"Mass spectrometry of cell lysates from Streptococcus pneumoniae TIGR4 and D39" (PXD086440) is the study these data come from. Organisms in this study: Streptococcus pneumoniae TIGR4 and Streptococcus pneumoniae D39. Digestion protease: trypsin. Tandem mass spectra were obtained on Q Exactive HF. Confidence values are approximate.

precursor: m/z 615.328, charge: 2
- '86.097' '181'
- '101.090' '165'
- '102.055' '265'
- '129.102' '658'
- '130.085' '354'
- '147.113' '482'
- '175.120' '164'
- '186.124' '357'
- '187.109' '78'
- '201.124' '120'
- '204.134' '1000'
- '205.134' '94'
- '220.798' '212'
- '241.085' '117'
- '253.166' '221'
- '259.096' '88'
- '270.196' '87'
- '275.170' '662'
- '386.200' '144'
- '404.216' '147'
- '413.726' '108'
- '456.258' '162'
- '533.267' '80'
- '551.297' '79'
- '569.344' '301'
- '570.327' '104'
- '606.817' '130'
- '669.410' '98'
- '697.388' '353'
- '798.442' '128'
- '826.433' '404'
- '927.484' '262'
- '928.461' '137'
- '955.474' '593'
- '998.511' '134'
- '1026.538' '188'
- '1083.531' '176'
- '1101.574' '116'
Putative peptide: LRGELQEEAGK
Match confidence: near certain
PTMs: none
Molecular formula: C51H88N16O19
Calculated monoisotopic mass: 1228.6412 Da
Share of listed intensity explained: 81%
Bond coverage: 8 of 10
Protein: Dipeptidase PepV (pepV, A0A0H2ZMN4)
Position in protein: 248-258
Order taken from the database: L1-R2, G3-E4
Interpreted peaks:
m/z 147.113: y_1
m/z 204.134: y_2
m/z 275.170: y_3
m/z 404.216: y_4
m/z 533.267: y_5
m/z 270.196: b_2
m/z 456.258: b_4
m/z 569.344: b_5
m/z 697.388: b_6
m/z 826.433: b_7
m/z 413.726: b_7²⁺
m/z 955.474: b_8
m/z 1026.538: b_9
m/z 1083.531: b_10
m/z 129.102: y_1-H2O
m/z 130.085: y_1-NH3
m/z 186.124: y_2-H2O
m/z 187.109: y_2-NH3
m/z 386.200: y_4-H2O
m/z 253.166: b_2-NH3
m/z 927.484: a_8
m/z 606.817: prec-NH3²⁺
m/z 86.097: immonium L/I
m/z 102.055: immonium E